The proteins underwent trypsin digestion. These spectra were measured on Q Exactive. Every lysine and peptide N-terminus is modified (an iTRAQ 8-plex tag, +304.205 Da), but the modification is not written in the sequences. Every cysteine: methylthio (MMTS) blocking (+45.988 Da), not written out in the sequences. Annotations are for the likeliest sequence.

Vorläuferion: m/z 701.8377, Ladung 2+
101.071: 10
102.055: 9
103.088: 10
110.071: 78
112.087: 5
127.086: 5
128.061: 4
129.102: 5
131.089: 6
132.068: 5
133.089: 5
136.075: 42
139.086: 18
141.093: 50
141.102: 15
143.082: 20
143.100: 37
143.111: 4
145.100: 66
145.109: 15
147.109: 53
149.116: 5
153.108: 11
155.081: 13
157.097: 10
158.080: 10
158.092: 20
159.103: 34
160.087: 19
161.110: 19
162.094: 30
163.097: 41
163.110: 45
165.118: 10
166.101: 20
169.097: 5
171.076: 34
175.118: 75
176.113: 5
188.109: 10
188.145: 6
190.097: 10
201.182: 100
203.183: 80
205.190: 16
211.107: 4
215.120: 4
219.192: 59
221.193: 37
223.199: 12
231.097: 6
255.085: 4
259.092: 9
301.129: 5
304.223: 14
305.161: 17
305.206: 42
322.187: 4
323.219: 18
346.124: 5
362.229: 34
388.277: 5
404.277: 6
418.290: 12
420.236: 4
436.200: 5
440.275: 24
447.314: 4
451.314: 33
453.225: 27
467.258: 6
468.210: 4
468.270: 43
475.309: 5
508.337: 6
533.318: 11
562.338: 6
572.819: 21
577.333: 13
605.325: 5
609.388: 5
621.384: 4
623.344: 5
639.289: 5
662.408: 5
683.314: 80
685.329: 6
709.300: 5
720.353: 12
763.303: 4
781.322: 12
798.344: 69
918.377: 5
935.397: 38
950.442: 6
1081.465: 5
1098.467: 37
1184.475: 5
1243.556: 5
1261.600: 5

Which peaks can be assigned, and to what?
y1 at 175.118 | y2 at 322.187 | y3 at 453.225 | y5 at 683.314 | y6 at 798.344 | y7 at 935.397 | y7++ at 468.210 | b1 at 468.270 | b2 at 605.325 | b3 at 720.353 | b5 at 950.442 | b6 at 1081.465 | y1-NH3 at 158.092 | y2-NH3 at 305.161 | y3-NH3 at 436.200 | y6-NH3 at 781.322 | y7-NH3 at 918.377 | a1 at 440.275 | a2 at 577.333 | internal N(deam)TE at 346.124 | E immonium at 102.055 | H immonium at 110.071 | R-NH3 immonium at 112.087 | Y immonium at 136.075

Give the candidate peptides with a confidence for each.
YHN(deam)TEMFR [0.99]

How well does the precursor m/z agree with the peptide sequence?
theoretical_mz=701.8400; error=-3.2 ppm.